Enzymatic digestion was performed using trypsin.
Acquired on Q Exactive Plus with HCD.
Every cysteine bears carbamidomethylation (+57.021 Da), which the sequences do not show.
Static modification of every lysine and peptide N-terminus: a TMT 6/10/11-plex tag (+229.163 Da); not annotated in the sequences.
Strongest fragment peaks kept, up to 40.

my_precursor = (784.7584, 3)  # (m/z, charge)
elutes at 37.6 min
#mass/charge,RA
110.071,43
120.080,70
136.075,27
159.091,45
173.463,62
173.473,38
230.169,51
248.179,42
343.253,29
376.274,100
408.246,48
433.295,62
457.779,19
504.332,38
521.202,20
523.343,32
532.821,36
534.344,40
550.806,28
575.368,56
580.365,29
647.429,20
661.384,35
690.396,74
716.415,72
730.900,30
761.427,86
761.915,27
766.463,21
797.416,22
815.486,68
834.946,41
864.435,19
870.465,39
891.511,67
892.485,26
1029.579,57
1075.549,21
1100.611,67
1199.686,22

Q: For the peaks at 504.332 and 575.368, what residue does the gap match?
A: Between the peaks lies a gap of 71.036, matching alanine (A), for which the residue mass is 71.037.

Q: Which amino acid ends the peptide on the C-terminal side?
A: Lysine, symbol K.

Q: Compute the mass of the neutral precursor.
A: The calculation (m/z − 1.00728) × 3 returns 2351.253 Da.

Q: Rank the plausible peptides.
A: LPEFVVDAVNFMAN(+0.98)AQK [99%]

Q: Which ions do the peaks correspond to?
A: 376.274: y1, 761.427: y5, 690.396: y4, 716.415: b4, 120.080: imm(F), 815.486: b5, 1100.611: b8, 1029.579: b7, 575.368: y3, 230.169: tag ion, 504.332: y2, 343.253: b1, 1199.686: b9

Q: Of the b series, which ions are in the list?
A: b1, b4, b5, b7, b8 and b9.

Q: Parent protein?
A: Adenylosuccinate synthetase (CTHT_0026290, G0S6I0, Chaetomium thermophilum), residues 194 to 210.

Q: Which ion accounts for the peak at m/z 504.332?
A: The signal at m/z 504.332 corresponds to y2, namely the last 2 residues (QK), charge 1+.